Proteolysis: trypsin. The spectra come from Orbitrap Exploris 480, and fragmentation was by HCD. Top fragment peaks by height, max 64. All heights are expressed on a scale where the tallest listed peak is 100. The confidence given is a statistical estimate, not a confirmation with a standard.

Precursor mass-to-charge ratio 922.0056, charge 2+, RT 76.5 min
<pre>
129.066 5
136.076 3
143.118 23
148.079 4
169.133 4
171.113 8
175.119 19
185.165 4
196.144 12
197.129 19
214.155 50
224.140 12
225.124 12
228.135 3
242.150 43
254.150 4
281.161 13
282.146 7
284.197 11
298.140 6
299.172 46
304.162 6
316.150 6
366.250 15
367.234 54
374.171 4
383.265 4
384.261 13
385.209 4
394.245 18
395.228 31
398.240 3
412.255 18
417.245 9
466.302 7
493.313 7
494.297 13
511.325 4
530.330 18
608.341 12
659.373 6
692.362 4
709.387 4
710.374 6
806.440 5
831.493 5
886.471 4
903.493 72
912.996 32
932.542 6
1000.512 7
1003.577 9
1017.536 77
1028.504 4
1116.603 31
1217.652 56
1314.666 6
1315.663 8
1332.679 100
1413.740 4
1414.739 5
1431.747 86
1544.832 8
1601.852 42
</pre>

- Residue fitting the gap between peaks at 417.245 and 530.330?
  The observed gap, 113.085, agrees with the residue mass of leucine or isoleucine (L/I), 113.084.

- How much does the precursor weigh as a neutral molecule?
  Mass (neutral) 1841.997 Da, computed as (m/z − 1.00728) × 2.

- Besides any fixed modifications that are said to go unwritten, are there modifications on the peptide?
  No modifications to list.

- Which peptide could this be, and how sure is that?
  QLGIVDTVNPFELLER (secure, 99%)

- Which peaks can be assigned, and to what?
  LG-CO internal (143.118); LG internal (171.113); y1 (175.119); a2 (214.155); b2-H2O (224.140); b2-NH3 (225.124); b2 (242.150); b3-H2O (281.161); b3-NH3 (282.146); LGI internal (284.197); VDT-H2O internal (298.140); b3 (299.172); y2 (304.162); VDT internal (316.150); PFE internal (374.171); LGIV internal (383.265); a4 (384.261); GIVD internal (385.209); b4-H2O (394.245); b4-NH3 (395.228); b4 (412.255); y3 (417.245); b5-H2O (493.313); b5-NH3 (494.297); b5 (511.325); y4 (530.330); b6-H2O (608.341); y5 (659.373); b7-H2O (709.387); b7-NH3 (710.374); y6 (806.440); y7-NH3 (886.471); y7 (903.493); p-H2O++ (912.996); y8-NH3 (1000.512); y8 (1017.536); y9 (1116.603); y10 (1217.652); y11-H2O (1314.666); y11-NH3 (1315.663); y11 (1332.679); y12-H2O (1413.740); y12-H2O isotope (1414.739); y12 (1431.747); y13 (1544.832); y14 (1601.852)

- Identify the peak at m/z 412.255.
  The ion observed at m/z 412.255 is b4. It represents the first 4 residues (QLGI), charge 1+.